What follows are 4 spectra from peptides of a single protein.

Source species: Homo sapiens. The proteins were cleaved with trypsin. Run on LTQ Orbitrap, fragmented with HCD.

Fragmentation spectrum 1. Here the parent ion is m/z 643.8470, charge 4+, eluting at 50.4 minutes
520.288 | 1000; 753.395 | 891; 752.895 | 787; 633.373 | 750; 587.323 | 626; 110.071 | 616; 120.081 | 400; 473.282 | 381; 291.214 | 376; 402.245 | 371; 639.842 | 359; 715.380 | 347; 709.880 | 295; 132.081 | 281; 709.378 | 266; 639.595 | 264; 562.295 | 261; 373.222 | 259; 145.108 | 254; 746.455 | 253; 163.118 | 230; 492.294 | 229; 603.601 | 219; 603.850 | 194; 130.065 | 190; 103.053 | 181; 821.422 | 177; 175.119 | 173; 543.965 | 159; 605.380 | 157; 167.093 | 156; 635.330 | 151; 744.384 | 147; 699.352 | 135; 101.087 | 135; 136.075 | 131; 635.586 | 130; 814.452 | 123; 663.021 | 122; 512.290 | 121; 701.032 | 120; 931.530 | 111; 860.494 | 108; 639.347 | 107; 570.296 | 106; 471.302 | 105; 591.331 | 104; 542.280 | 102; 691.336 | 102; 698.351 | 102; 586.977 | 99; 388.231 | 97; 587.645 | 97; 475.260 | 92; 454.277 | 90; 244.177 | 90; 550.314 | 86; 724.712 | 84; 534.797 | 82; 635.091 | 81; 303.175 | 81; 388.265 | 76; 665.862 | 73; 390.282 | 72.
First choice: [iTRAQ4plex]-VEFLLNAHSSK[iTRAQ4plex]DEVQNAVQR
Conf.: very high, 99%
Other possibilities: none
Assignments:
520.288 | 1000 = b3; 753.395 | 891 = y12++ M+1; 752.895 | 787 = y12++; 633.373 | 750 = b4; 587.323 | 626 = y5; 110.071 | 616 = imm(H); 120.081 | 400 = imm(F); 473.282 | 381 = y4; 291.214 | 376 = none; 402.245 | 371 = y3; 639.842 | 359 = parent-NH3++++ M+1; 715.380 | 347 = y6; 709.880 | 295 = y11++ M+1; 132.081 | 281 = none; 709.378 | 266 = y11++; 639.595 | 264 = parent-NH3++++; 562.295 | 261 = int. SSK[iTRAQ4plex]D; 373.222 | 259 = b2; 145.108 | 254 = cleaved tag; 746.455 | 253 = b5; 163.118 | 230 = none; 492.294 | 229 = a3; 603.601 | 219 = none; 603.850 | 194 = none; 130.065 | 190 = none; 103.053 | 181 = none; 821.422 | 177 = y13++; 175.119 | 173 = y1; 543.965 | 159 = b12+++; 605.380 | 157 = a4; 167.093 | 156 = none; 635.330 | 151 = none; 744.384 | 147 = y12-NH3++; 699.352 | 135 = none; 101.087 | 135 = none; 136.075 | 131 = none; 635.586 | 130 = none; 814.452 | 123 = y7; 663.021 | 122 = none; 512.290 | 121 = none; 701.032 | 120 = none; 931.530 | 111 = b7; 860.494 | 108 = b6; 639.347 | 107 = parent-H2O++++; 570.296 | 106 = y5-NH3; 471.302 | 105 = none; 591.331 | 104 = none; 542.280 | 102 = none; 691.336 | 102 = none; 698.351 | 102 = y6-NH3; 586.977 | 99 = b13+++; 388.231 | 97 = int. K[iTRAQ4plex]D; 587.645 | 97 = none; 475.260 | 92 = int. SK[iTRAQ4plex]D; 454.277 | 90 = none; 244.177 | 90 = b1; 550.314 | 86 = none; 724.712 | 84 = none; 534.797 | 82 = b8++; 635.091 | 81 = none; 303.175 | 81 = y2; 388.265 | 76 = none; 665.862 | 73 = y10++; 390.282 | 72 = none.

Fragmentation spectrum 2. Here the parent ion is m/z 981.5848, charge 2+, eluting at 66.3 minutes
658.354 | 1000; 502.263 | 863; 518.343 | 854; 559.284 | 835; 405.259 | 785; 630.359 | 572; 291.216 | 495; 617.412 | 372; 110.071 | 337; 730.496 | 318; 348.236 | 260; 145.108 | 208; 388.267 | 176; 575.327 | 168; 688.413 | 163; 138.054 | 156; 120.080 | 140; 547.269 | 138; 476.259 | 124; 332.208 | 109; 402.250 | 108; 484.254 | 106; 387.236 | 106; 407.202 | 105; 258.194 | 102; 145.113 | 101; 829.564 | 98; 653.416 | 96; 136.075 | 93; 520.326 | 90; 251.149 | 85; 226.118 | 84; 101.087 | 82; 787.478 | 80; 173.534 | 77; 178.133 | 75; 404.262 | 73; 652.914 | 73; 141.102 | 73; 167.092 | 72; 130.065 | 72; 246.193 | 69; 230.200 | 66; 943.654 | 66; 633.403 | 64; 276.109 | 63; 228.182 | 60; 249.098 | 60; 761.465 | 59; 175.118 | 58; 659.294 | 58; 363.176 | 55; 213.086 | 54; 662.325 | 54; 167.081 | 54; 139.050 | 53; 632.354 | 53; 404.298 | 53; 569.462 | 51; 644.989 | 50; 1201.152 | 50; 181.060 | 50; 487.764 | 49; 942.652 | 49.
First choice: [iTRAQ4plex]-IEDGVPQHLVLVLGGK[iTRAQ4plex]
Conf.: very high, 99%
Other possibilities: none
Assignments:
658.354 | 1000 = b5; 502.263 | 863 = b3; 518.343 | 854 = y4; 559.284 | 835 = b4; 405.259 | 785 = y3; 630.359 | 572 = a5; 291.216 | 495 = y1; 617.412 | 372 = y5; 110.071 | 337 = imm(H); 730.496 | 318 = y6; 348.236 | 260 = y2; 145.108 | 208 = none; 388.267 | 176 = none; 575.327 | 168 = int. PQHLV; 688.413 | 163 = int. PQHLVL; 138.054 | 156 = none; 120.080 | 140 = none; 547.269 | 138 = none; 476.259 | 124 = int. PQHL; 332.208 | 109 = none; 402.250 | 108 = none; 484.254 | 106 = b3-H2O; 387.236 | 106 = b2; 407.202 | 105 = none; 258.194 | 102 = b1; 145.113 | 101 = none; 829.564 | 98 = y7; 653.416 | 96 = y11++ M+1; 136.075 | 93 = none; 520.326 | 90 = none; 251.149 | 85 = int. HL; 226.118 | 84 = int. PQ; 101.087 | 82 = none; 787.478 | 80 = none; 173.534 | 77 = none; 178.133 | 75 = none; 404.262 | 73 = none; 652.914 | 73 = y11++; 141.102 | 73 = none; 167.092 | 72 = none; 130.065 | 72 = none; 246.193 | 69 = none; 230.200 | 66 = a1; 943.654 | 66 = none; 633.403 | 64 = none; 276.109 | 63 = none; 228.182 | 60 = none; 249.098 | 60 = none; 761.465 | 59 = none; 175.118 | 58 = none; 659.294 | 58 = none; 363.176 | 55 = int. PQH; 213.086 | 54 = none; 662.325 | 54 = none; 167.081 | 54 = none; 139.050 | 53 = none; 632.354 | 53 = none; 404.298 | 53 = none; 569.462 | 51 = none; 644.989 | 50 = none; 1201.152 | 50 = none; 181.060 | 50 = none; 487.764 | 49 = none; 942.652 | 49 = y8.

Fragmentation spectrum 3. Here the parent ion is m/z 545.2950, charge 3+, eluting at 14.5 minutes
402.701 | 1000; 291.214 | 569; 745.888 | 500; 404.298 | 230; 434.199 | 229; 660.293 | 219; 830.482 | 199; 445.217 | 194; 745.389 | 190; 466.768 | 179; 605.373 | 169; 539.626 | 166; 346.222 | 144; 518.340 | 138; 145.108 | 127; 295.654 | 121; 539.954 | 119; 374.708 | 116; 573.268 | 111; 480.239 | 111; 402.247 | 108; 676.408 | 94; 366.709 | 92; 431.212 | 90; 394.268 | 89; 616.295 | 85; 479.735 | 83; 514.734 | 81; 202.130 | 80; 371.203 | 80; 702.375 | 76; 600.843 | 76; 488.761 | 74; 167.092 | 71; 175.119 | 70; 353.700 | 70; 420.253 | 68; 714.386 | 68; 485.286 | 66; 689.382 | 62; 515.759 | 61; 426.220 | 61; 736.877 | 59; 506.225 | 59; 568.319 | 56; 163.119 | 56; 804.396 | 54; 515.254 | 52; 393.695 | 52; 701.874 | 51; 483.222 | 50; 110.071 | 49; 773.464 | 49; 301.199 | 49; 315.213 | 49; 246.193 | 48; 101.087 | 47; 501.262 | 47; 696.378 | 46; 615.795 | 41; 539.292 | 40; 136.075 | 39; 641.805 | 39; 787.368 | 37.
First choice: [iTRAQ4plex]-SSDRVDGPASNLK[iTRAQ4plex]
Conf.: very high, 99%
Other possibilities: none
Assignments:
402.701 | 1000 = b6++; 291.214 | 569 = y1; 745.888 | 500 = none; 404.298 | 230 = y2; 434.199 | 229 = b3; 660.293 | 219 = none; 830.482 | 199 = y7; 445.217 | 194 = none; 745.389 | 190 = none; 466.768 | 179 = none; 605.373 | 169 = y4; 539.626 | 166 = none; 346.222 | 144 = none; 518.340 | 138 = y3; 145.108 | 127 = cleaved tag; 295.654 | 121 = b4++; 539.954 | 119 = none; 374.708 | 116 = none; 573.268 | 111 = b4-NH3; 480.239 | 111 = none; 402.247 | 108 = none; 676.408 | 94 = y5; 366.709 | 92 = none; 431.212 | 90 = b7++; 394.268 | 89 = none; 616.295 | 85 = none; 479.735 | 83 = b8++; 514.734 | 81 = none; 202.130 | 80 = none; 371.203 | 80 = int. DRV; 702.375 | 76 = y12++ M+1; 600.843 | 76 = y10++; 488.761 | 74 = none; 167.092 | 71 = none; 175.119 | 70 = none; 353.700 | 70 = none; 420.253 | 68 = none; 714.386 | 68 = none; 485.286 | 66 = none; 689.382 | 62 = none; 515.759 | 61 = b9++ M+1; 426.220 | 61 = none; 736.877 | 59 = none; 506.225 | 59 = none; 568.319 | 56 = none; 163.119 | 56 = none; 804.396 | 54 = b6; 515.254 | 52 = b9++; 393.695 | 52 = b6-H2O++; 701.874 | 51 = y12++; 483.222 | 50 = none; 110.071 | 49 = none; 773.464 | 49 = y6; 301.199 | 49 = none; 315.213 | 49 = none; 246.193 | 48 = none; 101.087 | 47 = none; 501.262 | 47 = none; 696.378 | 46 = none; 615.795 | 41 = b11++; 539.292 | 40 = parent-H2O+++; 136.075 | 39 = none; 641.805 | 39 = none; 787.368 | 37 = b6-NH3.

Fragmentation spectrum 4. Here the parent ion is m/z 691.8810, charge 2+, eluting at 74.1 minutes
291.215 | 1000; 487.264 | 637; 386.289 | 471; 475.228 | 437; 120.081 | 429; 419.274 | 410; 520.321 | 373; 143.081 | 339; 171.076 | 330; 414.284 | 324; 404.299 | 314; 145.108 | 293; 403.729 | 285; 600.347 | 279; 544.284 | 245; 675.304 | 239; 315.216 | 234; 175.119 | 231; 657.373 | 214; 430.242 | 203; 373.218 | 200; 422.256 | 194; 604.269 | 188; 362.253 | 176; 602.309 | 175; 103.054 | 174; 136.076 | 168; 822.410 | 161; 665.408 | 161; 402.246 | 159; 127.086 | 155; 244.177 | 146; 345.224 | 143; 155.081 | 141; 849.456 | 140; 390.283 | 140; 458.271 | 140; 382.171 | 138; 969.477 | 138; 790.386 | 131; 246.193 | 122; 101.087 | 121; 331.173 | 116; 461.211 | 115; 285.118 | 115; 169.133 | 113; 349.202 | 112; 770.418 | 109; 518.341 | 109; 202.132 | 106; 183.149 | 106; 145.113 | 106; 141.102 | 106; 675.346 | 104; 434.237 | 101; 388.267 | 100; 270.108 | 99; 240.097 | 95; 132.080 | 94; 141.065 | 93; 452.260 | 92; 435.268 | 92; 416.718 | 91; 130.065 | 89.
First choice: [iTRAQ4plex]-VAVFFSNTPTR
Conf.: very high, 99%
Other possibilities: none
Assignments:
291.215 | 1000 = none; 487.264 | 637 = none; 386.289 | 471 = a3; 475.228 | 437 = none; 120.081 | 429 = imm(F); 419.274 | 410 = none; 520.321 | 373 = none; 143.081 | 339 = none; 171.076 | 330 = none; 414.284 | 324 = b3; 404.299 | 314 = none; 145.108 | 293 = cleaved tag; 403.729 | 285 = none; 600.347 | 279 = none; 544.284 | 245 = none; 675.304 | 239 = none; 315.216 | 234 = b2; 175.119 | 231 = y1; 657.373 | 214 = none; 430.242 | 203 = none; 373.218 | 200 = y3; 422.256 | 194 = none; 604.269 | 188 = none; 362.253 | 176 = none; 602.309 | 175 = none; 103.054 | 174 = none; 136.076 | 168 = none; 822.410 | 161 = y7; 665.408 | 161 = none; 402.246 | 159 = none; 127.086 | 155 = none; 244.177 | 146 = b1; 345.224 | 143 = none; 155.081 | 141 = none; 849.456 | 140 = none; 390.283 | 140 = none; 458.271 | 140 = none; 382.171 | 138 = none; 969.477 | 138 = y8; 790.386 | 131 = none; 246.193 | 122 = none; 101.087 | 121 = none; 331.173 | 116 = none; 461.211 | 115 = none; 285.118 | 115 = none; 169.133 | 113 = none; 349.202 | 112 = none; 770.418 | 109 = none; 518.341 | 109 = none; 202.132 | 106 = none; 183.149 | 106 = none; 145.113 | 106 = none; 141.102 | 106 = none; 675.346 | 104 = y6; 434.237 | 101 = none; 388.267 | 100 = none; 270.108 | 99 = none; 240.097 | 95 = none; 132.080 | 94 = none; 141.065 | 93 = none; 452.260 | 92 = none; 435.268 | 92 = none; 416.718 | 91 = none; 130.065 | 89 = none.

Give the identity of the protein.
Collagen alpha-3(VI) chain (COL6A3, P12111).